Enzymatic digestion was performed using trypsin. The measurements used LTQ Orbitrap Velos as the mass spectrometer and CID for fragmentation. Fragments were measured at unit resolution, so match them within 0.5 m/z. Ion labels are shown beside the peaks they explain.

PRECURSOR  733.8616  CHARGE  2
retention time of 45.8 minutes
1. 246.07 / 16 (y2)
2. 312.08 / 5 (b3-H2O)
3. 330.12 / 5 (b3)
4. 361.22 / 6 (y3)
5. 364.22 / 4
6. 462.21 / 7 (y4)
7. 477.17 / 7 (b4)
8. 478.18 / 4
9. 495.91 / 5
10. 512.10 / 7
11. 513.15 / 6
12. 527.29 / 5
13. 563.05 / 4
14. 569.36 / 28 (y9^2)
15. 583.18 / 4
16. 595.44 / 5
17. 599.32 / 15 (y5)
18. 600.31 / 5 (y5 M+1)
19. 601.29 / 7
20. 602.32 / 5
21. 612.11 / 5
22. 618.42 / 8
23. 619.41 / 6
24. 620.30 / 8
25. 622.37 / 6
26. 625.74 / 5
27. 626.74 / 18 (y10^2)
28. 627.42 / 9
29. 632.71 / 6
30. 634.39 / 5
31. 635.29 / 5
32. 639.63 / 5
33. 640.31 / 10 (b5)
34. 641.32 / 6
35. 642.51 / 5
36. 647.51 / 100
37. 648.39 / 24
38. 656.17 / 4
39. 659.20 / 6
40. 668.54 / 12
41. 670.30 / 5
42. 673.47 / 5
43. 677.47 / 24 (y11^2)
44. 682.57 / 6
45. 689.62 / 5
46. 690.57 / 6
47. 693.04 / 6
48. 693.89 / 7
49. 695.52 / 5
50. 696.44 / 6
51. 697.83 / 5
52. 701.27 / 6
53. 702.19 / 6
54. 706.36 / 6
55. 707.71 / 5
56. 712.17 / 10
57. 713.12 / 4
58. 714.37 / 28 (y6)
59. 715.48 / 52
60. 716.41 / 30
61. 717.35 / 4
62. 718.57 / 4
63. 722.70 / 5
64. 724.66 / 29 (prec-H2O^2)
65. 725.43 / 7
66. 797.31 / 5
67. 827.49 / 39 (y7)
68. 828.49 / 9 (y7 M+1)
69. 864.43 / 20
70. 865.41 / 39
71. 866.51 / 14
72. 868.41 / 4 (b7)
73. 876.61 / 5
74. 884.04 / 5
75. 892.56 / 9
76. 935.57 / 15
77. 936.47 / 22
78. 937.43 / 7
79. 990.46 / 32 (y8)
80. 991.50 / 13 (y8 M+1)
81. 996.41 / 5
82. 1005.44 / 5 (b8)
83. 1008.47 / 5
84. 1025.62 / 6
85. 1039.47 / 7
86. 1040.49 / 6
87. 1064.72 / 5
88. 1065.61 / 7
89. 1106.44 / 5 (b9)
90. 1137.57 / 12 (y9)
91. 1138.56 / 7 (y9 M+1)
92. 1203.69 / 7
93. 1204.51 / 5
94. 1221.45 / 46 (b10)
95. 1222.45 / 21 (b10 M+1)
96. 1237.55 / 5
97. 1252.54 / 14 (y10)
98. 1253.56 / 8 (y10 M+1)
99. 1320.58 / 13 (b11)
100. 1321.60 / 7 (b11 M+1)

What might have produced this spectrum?
ITDFYLDHTDVK
Conf.: 0.99

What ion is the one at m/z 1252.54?
The ion observed at m/z 1252.54 is y10. It represents the last 10 residues (DFYLDHTDVK), charge 1+.

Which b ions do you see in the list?
b3, b4, b5, b7, b8, b9, b10 and b11.